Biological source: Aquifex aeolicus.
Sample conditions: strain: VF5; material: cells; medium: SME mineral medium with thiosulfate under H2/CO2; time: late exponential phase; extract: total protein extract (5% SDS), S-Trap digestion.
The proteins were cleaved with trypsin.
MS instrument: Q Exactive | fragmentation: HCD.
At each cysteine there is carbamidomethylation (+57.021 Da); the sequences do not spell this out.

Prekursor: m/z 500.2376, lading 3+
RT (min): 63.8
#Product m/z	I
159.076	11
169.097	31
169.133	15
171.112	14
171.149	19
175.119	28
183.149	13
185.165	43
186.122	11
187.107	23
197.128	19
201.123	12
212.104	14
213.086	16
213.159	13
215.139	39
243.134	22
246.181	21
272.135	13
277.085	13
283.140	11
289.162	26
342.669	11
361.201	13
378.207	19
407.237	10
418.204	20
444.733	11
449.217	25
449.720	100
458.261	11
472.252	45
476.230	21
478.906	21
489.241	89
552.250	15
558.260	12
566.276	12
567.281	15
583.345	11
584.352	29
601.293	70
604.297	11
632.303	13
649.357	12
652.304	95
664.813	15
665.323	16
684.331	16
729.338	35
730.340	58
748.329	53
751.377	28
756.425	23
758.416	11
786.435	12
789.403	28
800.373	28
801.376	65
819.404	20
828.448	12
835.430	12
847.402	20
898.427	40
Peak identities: 175.119 -> y1 +R; 289.162 -> y2 +N; 418.204 -> y3 +E; 489.241 -> y4 +A; 652.304 -> y5 +Y; 751.377 -> y6 +V; 272.135 -> b2 +RD; 472.252 -> b4 +SI; 601.293 -> b5 +E; 748.329 -> b6 +M(+15.99); 847.402 -> b7 +V; 684.331 -> b6-CH4SO; 819.404 -> a7; 478.906 -> precursor-CH4SO+++
Sequences that fit:
1) RDSIEM(+15.99)VYAENR [99%]
Explained intensity: 34%
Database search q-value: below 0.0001
Protein match: Ferredoxin oxidoreductase 1 subunit ForD (forD1, O67251)
Location: 62-73
Precursor neutral mass: 1497.691 Da
Order not shown by the fragments: R1-D2, S3-I4